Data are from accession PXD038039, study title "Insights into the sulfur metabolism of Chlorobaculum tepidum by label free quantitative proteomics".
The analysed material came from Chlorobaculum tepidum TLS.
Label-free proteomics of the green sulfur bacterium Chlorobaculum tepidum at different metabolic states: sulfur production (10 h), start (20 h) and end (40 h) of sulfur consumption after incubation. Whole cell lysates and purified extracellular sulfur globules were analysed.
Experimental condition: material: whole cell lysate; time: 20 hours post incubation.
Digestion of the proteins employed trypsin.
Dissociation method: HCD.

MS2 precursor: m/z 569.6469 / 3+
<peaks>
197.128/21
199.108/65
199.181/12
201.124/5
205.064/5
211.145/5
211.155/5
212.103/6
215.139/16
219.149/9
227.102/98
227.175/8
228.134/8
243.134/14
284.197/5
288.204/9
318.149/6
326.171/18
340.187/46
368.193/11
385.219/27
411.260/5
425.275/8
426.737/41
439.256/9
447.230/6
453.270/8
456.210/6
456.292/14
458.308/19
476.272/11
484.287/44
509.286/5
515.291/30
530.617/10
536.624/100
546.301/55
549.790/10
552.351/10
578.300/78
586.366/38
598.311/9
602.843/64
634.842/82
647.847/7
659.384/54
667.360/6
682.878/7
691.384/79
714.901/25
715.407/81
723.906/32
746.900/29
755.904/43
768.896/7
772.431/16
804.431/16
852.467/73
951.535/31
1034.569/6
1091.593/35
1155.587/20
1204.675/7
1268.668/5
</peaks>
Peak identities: {"y14+++": 536.624, "internal PE": 227.102, "y11++": 634.842, "y6+": 715.407, "y12++": 691.384, "y10++": 578.300, "y7+": 852.467, "internal PE-CO": 199.108, "y11-CH4SO++": 602.843, "y10-CH4SO++": 546.301, "y12-CH4SO++": 659.384, "internal PEL": 340.187, "y13++": 755.904, "y7++": 426.737, "y5+": 586.366, "y10-CH4SO+": 1091.593, "y13-CH4SO++": 723.906, "y8+": 951.535, "y13-H2O++": 746.900, "b2+": 197.128, "y10+": 1155.587, "y4+": 458.308, "b3+": 326.171, "internal EL-CO": 215.139, "y14++": 804.431, "y14-CH4SO++": 772.431, "internal EL": 243.134, "internal LL-CO": 199.181, "y8++": 476.272, "y9++": 549.790, "y2+": 288.204, "b4+": 439.256, "internal PELL": 453.270, "internal LL": 227.175, "y11-CH4SO+": 1204.675, "y9-CH4SO+": 1034.569, "internal LGM[Oxidation]": 318.149, "a4+": 411.260, "y11+": 1268.668, "internal GM[Oxidation]": 205.064, "internal LLG": 284.197}
Potential peptides:
1. VPELLGM[Oxidation]VHEQGLLR, 0.99
Formula: C75H127N21O22S | Mass error: +0.2 ppm | Share of listed intensity explained: 84% | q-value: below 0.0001 | Protein match: Aminoglycoside phosphotransferase domain-containing protein (CT2055, Q8KAU7) | Taxon: Chlorobaculum tepidum | Observed mass: 1705.919 Da | Order taken from the database: G12-L13, L14-R15